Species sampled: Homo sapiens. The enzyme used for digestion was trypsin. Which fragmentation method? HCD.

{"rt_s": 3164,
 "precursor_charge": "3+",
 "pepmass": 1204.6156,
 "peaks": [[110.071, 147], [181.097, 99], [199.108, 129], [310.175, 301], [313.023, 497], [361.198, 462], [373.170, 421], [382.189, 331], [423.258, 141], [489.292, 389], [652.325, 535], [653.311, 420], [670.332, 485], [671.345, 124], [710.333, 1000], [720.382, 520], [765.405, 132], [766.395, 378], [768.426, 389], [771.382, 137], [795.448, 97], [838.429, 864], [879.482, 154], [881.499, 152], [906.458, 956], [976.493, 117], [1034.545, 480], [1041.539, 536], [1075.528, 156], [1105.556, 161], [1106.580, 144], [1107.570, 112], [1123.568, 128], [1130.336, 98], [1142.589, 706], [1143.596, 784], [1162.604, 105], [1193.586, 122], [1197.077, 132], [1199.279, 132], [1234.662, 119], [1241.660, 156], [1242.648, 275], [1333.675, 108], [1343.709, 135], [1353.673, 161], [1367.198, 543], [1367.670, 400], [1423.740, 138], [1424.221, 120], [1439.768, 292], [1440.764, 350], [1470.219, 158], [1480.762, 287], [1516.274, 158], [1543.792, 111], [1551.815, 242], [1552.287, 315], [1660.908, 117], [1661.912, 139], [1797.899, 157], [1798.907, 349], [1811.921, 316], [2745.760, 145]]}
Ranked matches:
1. LMHQAALLGGLIQ[Deamidated]DAPNYGWEVAQPVPHDWRK | possible, 55%
2. LMHQ[Deamidated]AALLGGLIQDAPNYGWEVAQPVPHDWRK | unlikely, 20%
3. LMHQAALLGGLIQDAPNYGWEVAQPVPHDWRK at M+1 | unlikely, 10%
Species: Homo sapiens; Measured neutral mass: 3610.825 Da
Ions assigned (first sequence): imm(H) 110.071, b3+ 382.189, y3+ 489.292, b6+ 652.325, b7+ 765.405, y6+ 838.429, y8+ 1034.545, y18++ 1075.528, y9+ 1162.604, y24++ 1367.670, y25++ 1424.221, y26++ 1480.762, y27++ 1516.274